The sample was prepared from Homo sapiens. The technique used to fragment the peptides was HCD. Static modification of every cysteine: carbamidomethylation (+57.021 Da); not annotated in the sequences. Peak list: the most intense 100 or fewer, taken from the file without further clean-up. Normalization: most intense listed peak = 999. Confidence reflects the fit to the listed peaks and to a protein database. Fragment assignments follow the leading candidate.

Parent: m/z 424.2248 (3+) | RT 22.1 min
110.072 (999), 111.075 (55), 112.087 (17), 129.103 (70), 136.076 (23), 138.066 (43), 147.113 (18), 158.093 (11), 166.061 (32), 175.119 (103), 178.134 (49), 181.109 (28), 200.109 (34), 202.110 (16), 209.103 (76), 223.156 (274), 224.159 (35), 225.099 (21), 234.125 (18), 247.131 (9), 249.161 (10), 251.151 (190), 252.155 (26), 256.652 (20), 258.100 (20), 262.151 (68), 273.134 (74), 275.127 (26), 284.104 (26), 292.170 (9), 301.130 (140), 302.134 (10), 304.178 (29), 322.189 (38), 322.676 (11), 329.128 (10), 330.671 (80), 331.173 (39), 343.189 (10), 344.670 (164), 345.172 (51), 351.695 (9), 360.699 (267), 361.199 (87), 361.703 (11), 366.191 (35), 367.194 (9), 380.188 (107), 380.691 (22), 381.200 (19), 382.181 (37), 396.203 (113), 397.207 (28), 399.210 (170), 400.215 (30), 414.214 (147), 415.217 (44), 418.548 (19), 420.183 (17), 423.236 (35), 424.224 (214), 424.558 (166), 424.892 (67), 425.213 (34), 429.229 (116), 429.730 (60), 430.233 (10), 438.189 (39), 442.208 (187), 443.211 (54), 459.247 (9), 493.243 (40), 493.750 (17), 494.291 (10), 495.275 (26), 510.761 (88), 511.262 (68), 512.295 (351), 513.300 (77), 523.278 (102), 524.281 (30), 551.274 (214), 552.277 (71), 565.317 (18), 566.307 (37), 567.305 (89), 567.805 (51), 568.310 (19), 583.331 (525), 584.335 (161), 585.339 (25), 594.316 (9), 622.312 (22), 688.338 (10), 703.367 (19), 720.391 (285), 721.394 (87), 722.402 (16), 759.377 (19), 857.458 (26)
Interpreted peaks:
H immonium	110.072
H immonium 13C	111.075
R-NH3 immonium	112.087
Y immonium	136.076
y(1)-NH3	158.093
y(1)	175.119
HA-CO internal	181.109
y(3)++	200.109
HA internal	209.103
a(2)	223.156
a(2) 13C	224.159
HS internal	225.099
HH-CO internal	247.131
b(2)	251.151
b(2) 13C	252.155
y(4)++	256.652
y(2)	262.151
YH-CO internal	273.134
HH internal	275.127
y(5)++	292.170
YH internal	301.130
YH internal 13C	302.134
HAL internal	322.189
b(5)++	344.670
b(5)++ 13C	345.172
y(6)-H2O++	351.695
y(6)++	360.699
y(6)++ 13C	361.199
y(6)++ 13C2	361.703
b(6)++	380.188
b(6)++ 13C	380.691
y(3)-H2O	381.200
y(3)-NH3	382.181
b(3)-H2O	396.203
b(3)-H2O 13C	397.207
y(3)	399.210
y(3) 13C	400.215
b(3)	414.214
b(3) 13C	415.217
prec-NH3+++	418.548
prec+++	424.224
prec+++ 13C	424.558
prec+++ 13C2	424.892
y(7)++	429.229
y(7)++ 13C	429.730
y(7)++ 13C2	430.233
YHH internal	438.189
HHAL internal	459.247
y(8)++	510.761
y(8)++ 13C	511.262
y(4)	512.295
y(4) 13C	513.300
a(4)	523.278
a(4) 13C	524.281
b(4)	551.274
b(4) 13C	552.277
y(5)-H2O	565.317
y(5)-NH3	566.307
y(9)++	567.305
y(9)++ 13C	567.805
y(9)++ 13C2	568.310
y(5)	583.331
y(5) 13C	584.335
y(5) 13C2	585.339
b(5)	688.338
y(6)-NH3	703.367
y(6)	720.391
y(6) 13C	721.394
y(6) 13C2	722.402
b(6)	759.377
y(7)	857.458
Best match: HIYHHALHSR
Estimated probability: 99%
Chemical formula: C57H83N21O13
Intensity explained: 87%
Observed mass: 1269.653 Da
Stretches of unproven order: none